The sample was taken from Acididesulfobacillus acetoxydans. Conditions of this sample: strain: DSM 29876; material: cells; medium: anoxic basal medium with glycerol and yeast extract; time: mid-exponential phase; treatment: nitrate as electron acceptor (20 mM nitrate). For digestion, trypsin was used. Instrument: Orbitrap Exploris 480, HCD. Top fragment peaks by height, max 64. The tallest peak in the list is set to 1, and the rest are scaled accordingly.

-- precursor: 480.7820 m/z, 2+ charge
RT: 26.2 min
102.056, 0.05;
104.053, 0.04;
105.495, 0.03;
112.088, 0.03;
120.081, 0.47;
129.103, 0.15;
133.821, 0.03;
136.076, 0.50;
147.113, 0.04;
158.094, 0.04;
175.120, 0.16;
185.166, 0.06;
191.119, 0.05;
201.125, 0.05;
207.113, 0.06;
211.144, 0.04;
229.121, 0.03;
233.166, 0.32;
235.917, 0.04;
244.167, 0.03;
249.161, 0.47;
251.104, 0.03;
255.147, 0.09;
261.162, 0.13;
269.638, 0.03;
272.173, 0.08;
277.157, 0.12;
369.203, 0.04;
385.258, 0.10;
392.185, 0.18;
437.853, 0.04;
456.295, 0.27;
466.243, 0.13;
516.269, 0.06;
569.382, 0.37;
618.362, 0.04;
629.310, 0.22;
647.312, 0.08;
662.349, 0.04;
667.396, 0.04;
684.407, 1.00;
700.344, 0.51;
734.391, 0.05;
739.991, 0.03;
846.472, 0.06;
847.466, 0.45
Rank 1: IYDLALPR - 99%
Elemental formula: C45H73N11O12
Monoisotopic mass: 959.5440 Da
Bonds covered: 7 of 7
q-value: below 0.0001
Source protein: Heavy-metal chelation domain protein (DEACI_4112, A0A8S0WAA8)
Location: 6-13
Protein's organism: Acididesulfobacillus acetoxydans
Order not fixed by the main ion series: none
Peaks accounted for: 175.120 [y(1) +R]; 272.173 [y(2) +P]; 385.258 [y(3) +L]; 456.295 [y(4) +A]; 569.382 [y(5) +L]; 684.407 [y(6) +D]; 847.466 [y(7) +Y]; 277.157 [b(2) +IY]; 392.185 [b(3) +D]; 158.094 [y(1)-NH3]; 255.147 [y(2)-NH3]; 249.161 [a(2)]; 201.125 [internal DL-CO]; 211.144 [internal LP]; 229.121 [internal DL]; 112.088 [immonium R-NH3]; 136.076 [immonium Y]